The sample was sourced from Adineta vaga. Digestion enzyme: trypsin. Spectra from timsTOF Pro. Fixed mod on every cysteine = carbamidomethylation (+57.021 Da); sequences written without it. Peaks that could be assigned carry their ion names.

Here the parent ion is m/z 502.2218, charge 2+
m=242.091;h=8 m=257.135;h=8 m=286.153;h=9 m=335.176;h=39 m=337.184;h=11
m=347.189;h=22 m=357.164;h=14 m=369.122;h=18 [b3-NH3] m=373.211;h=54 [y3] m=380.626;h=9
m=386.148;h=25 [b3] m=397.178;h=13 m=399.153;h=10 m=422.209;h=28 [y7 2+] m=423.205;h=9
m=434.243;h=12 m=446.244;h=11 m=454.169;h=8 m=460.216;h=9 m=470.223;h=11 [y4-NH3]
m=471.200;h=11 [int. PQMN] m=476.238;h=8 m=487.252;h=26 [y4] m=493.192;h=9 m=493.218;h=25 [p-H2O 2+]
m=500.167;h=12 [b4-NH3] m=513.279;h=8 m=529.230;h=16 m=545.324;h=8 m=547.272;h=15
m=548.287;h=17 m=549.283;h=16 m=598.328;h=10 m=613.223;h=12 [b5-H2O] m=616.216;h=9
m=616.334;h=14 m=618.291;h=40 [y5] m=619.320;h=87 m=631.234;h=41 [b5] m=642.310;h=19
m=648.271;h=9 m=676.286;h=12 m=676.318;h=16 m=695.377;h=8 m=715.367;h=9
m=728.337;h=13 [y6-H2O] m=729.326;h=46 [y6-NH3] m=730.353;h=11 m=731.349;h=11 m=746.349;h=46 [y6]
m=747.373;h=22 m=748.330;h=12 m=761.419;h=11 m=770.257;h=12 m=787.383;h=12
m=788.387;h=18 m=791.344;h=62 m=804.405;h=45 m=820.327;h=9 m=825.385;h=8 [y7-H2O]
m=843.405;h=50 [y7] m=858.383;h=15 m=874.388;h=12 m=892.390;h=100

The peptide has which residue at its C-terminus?
Lysine, written K.

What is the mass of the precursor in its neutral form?
1002.429 Da, i.e. (m/z − 1.00728) × 2.

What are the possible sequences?
CPQMNPEK (prob. 99%)

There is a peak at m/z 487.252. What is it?
At m/z 487.252: y4, corresponding to the last 4 residues (NPEK), charge 1+.

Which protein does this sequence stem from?
Glycylpeptide N-tetradecanoyltransferase (EDS130_LOCUS28570, A0A815AW93, Adineta ricciae), residues 779 to 786; number of other genes with the same peptide: 4.

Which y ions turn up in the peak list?
y3, y4, y5, y6 and y7.